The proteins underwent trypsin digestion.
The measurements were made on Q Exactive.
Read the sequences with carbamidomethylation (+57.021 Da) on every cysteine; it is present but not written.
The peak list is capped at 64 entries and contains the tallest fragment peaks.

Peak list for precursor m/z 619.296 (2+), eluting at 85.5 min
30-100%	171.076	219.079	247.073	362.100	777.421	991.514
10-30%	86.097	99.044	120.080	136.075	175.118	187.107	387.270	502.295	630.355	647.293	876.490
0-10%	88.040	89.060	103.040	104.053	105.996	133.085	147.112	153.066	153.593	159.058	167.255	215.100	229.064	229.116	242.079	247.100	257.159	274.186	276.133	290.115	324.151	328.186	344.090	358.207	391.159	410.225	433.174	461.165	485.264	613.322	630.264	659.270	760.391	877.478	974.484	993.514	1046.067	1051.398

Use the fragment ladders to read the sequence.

Precursor record: m/z 619.296 | charge 2+ | neutral mass 1236.577 Da.

y-ion ladder, read starting at the C-terminus, from H2O plus a proton (19.018):
y1 175.118: +156.100 = R
y2 274.186: +99.068 = V
y3 387.270: +113.084 = L/I
y4 502.295: +115.025 = D
y5 630.355: +128.060 = Q
y6 777.421: +147.066 = F
y7 876.490: +99.069 = V
y8 991.514: +115.024 = D
Whole peptide (MH+) minus the last y ion: 246.07 = possibly D + M (order not shown)

The b series goes from the N-terminus, and its starting value is a proton (1.007):
b2 247.073: +246.066 = possibly D + M (order not shown)
b3 362.100: +115.027 = D
b4 461.165: +99.065 = V

That gives [246.066 Da]DVFQDLVR; these steps do not settle the rest. L = Leu or Ile.

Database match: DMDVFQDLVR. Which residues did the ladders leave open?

DM weighs 246.067, for the gap of 246.066.
Whole peptide: calculated 1236.581 Da, measured 1236.577.

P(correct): 0.99
Peak assignments: 175.118 -> y1 | 274.186 -> y2 | 387.270 -> y3 | 502.295 -> y4 | 630.355 -> y5 | 777.421 -> y6 | 876.490 -> y7 | 991.514 -> y8 | 247.073 -> b2 | 362.100 -> b3 | 461.165 -> b4 | 257.159 -> y2-NH3 | 485.264 -> y4-NH3 | 613.322 -> y5-NH3 | 760.391 -> y6-NH3 | 974.484 -> y8-NH3 | 229.064 -> b2-H2O | 344.090 -> b3-H2O | 88.040 -> a1 | 219.079 -> a2 | 433.174 -> a4 | 187.107 -> internal DV-CO | 215.100 -> internal DV | 229.116 -> internal DL | 276.133 -> internal FQ | 328.186 -> internal DLV | 391.159 -> internal FQD | 86.097 -> L/I immonium | 104.053 -> M immonium | 120.080 -> F immonium